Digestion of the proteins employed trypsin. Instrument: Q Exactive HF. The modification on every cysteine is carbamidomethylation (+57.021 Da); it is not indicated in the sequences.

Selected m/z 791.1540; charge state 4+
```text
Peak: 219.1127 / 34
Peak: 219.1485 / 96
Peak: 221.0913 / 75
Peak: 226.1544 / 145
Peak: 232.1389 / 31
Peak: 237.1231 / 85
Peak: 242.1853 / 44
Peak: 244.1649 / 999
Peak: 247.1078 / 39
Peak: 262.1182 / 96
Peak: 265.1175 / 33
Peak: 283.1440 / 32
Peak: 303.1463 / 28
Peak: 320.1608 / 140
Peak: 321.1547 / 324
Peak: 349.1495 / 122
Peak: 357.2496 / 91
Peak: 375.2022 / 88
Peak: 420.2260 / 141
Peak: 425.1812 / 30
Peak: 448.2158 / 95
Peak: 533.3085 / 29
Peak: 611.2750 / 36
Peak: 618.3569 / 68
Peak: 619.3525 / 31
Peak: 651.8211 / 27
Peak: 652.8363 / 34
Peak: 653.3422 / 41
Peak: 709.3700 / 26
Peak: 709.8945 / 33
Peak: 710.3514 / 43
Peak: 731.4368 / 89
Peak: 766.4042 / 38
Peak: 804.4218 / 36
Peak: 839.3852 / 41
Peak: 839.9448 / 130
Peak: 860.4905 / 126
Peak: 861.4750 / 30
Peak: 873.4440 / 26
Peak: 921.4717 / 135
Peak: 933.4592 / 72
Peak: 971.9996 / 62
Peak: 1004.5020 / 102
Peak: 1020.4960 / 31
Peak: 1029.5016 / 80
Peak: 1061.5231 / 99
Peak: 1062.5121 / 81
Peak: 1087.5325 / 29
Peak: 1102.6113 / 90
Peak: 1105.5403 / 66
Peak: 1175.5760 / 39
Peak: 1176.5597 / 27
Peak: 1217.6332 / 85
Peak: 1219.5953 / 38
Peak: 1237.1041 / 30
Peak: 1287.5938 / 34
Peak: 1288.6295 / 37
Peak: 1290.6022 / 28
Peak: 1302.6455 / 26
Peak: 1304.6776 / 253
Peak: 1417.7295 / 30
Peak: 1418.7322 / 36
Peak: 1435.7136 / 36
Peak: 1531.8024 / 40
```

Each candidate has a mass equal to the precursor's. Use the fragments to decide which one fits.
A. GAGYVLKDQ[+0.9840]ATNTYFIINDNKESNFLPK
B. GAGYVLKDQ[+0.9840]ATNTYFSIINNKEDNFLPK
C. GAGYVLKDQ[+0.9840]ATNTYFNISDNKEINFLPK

GAGYVLKDQ[+0.9840]ATNTYFNISDNKEINFLPK, option C. For the b and y ions, the match counts are 17 for A, 17 for B and 22 for C.

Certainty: near certain
Peak annotations: 221.0913 int. GY | 226.1544 y2-H2O | 237.1231 int. TY-CO | 242.1853 int. LK | 244.1649 y2 | 247.1078 int. TY-H2O | 262.1182 int. FN | 265.1175 int. TY | 320.1608 int. GYV | 321.1547 a4 | 349.1495 b4 | 357.2496 y3 | 375.2022 int. FNI | 425.1812 int. YFN | 448.2158 b5 | 618.3569 y5 | 651.8211 b13-H2O²⁺ | 652.8363 y11²⁺ | 653.3422 y11²⁺+i | 731.4368 y6 | 766.4042 y13²⁺ | 804.4218 b8 | 839.9448 y14²⁺ | 860.4905 y7 | 921.4717 y15²⁺ | 933.4592 b9 | 971.9996 y16²⁺ | 1004.5020 b10 | 1020.4960 y17-NH3²⁺ | 1087.5325 b11-H2O | 1102.6113 y9 | 1105.5403 b11 | 1217.6332 y10 | 1219.5953 b12 | 1237.1041 y21²⁺ | 1302.6455 b13-H2O | 1304.6776 y11 | 1531.8024 y13